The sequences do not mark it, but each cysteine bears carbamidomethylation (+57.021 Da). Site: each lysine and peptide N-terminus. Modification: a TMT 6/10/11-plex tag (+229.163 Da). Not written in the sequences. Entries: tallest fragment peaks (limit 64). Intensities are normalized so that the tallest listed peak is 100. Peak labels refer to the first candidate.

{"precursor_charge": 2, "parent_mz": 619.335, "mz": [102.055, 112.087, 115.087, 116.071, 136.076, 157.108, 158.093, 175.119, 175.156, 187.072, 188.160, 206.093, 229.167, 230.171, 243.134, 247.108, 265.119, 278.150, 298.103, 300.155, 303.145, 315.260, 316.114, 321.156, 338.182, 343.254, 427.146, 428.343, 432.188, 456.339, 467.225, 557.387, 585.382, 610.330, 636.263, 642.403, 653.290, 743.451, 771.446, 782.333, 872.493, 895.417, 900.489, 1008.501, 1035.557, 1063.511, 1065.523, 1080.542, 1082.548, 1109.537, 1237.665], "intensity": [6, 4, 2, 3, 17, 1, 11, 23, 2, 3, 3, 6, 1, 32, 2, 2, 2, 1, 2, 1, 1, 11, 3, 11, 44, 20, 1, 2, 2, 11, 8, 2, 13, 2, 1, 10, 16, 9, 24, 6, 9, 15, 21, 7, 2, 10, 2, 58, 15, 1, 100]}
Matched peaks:
175.119: y1
338.182: y2
467.225: y3
653.290: y5
782.333: y6
895.417: y7
343.254: b1
456.339: b2
585.382: b3
642.403: b4
771.446: b5
900.489: b6
157.108: y1-H2O
158.093: y1-NH3
321.156: y2-NH3
636.263: y5-NH3
315.260: a1
428.343: a2
557.387: a3
743.451: a5
872.493: a6
610.330: prec-H2O++
1237.665: prec
187.072: int. EG
243.134: int. LE
298.103: int. EGE-H2O
300.155: int. LEG
316.114: int. EGE
102.055: imm(E)
112.087: imm(R-NH3)
136.076: imm(Y)
230.171: whole tag
Sequences that fit:
1. LLEGEEYR (prob. 99%)
Mods: only the fixed ones; Chemical formula: C52[13C]4H89N12[15N]O18; Explained intensity: 78%; Cleavages seen: 7 of 7; Stretches of unproven order: none

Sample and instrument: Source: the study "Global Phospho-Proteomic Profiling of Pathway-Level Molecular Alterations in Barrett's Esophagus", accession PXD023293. Sample species: Homo sapiens. Experimental condition: material: esophageal biopsy; multiplexed: Barrett's esophagus, paired adjacent normal and non-Barrett's control biopsies. Protease for the digest: trypsin. Tandem mass spectra were obtained on Q Exactive HF-X. Charge deconvolution was applied to those fragments whose charge was readable.